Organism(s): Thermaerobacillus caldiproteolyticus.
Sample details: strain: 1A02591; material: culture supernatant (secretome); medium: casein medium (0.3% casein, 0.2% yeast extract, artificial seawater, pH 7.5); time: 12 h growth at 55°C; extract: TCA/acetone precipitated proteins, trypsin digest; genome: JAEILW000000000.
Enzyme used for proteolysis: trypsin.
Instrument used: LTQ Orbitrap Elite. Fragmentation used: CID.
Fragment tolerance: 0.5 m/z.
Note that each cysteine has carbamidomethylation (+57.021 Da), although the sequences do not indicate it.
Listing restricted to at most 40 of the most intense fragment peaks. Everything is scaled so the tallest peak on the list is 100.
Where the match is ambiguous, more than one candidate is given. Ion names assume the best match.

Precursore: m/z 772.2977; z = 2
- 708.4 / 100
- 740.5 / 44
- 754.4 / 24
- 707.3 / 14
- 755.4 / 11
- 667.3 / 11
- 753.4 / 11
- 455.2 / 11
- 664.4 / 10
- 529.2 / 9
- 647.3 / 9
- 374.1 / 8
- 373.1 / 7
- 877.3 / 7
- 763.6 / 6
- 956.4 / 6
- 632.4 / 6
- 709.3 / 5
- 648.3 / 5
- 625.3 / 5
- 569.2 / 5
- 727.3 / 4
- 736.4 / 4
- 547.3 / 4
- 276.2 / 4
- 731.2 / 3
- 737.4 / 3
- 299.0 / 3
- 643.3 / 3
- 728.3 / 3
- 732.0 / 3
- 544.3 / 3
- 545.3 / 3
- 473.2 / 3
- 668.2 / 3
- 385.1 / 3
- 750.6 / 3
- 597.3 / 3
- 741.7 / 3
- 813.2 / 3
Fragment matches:
276.2: y2
667.3: y5
547.3: y8(2+)
664.4: y10(2+)
877.3: b7
668.2: y5 13C
Candidate: TDM[Oxidation]SHCEPYMEK
Conf.: 0.90
PTMs: oxidation on M3; Molecular formula: C62H94N16O24S3; Theoretical neutral mass: 1542.5789 Da; Precursor error: +1.3 ppm; Explained intensity: 10%; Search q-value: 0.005; Protein: Phosphoglycerol transferase MdoB-like AlkP superfamily enzyme (HNR31_000223, A0A7W0BWI9); Location: 586-597; Measured neutral mass: 1542.581 Da; Order not fixed by the main ion series: T1-D2, M3-S4, H5-E7, P8-M10, E11-K12